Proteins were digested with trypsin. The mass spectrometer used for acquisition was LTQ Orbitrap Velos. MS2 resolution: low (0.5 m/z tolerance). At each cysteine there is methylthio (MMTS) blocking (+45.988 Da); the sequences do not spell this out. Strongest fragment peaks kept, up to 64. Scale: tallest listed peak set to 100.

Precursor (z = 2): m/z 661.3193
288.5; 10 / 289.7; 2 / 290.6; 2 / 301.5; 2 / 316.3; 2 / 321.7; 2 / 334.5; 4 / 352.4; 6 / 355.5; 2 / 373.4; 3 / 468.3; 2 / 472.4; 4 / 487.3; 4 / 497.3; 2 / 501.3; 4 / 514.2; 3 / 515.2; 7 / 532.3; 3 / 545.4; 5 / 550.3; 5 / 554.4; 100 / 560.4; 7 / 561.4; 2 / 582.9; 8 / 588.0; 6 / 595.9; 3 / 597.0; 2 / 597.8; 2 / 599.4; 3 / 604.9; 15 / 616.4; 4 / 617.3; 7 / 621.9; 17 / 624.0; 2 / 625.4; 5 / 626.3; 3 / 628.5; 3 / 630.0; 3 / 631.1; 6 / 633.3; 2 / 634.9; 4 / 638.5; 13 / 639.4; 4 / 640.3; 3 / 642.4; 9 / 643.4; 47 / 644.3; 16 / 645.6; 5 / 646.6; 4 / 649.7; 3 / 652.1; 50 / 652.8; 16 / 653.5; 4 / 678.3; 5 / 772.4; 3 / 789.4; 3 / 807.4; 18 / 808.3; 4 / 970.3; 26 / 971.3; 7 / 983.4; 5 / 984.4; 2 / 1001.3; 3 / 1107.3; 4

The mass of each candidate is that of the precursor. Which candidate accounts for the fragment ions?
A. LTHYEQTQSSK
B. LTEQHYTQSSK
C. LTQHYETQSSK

Candidate A: LTHYEQTQSSK.

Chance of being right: 99%
Fragment annotation: 487.3 a4 | 497.3 b4-H2O | 515.2 b4 | 532.3 y5-H2O | 550.3 y5 | 554.4 y9^2 | 604.9 y10^2 | 644.3 b5 | 652.1 parent-H2O^2 | 678.3 y6 | 772.4 b6 | 789.4 y7-H2O | 807.4 y7 | 808.3 y7+i | 970.3 y8 | 971.3 y8+i | 983.4 b8-H2O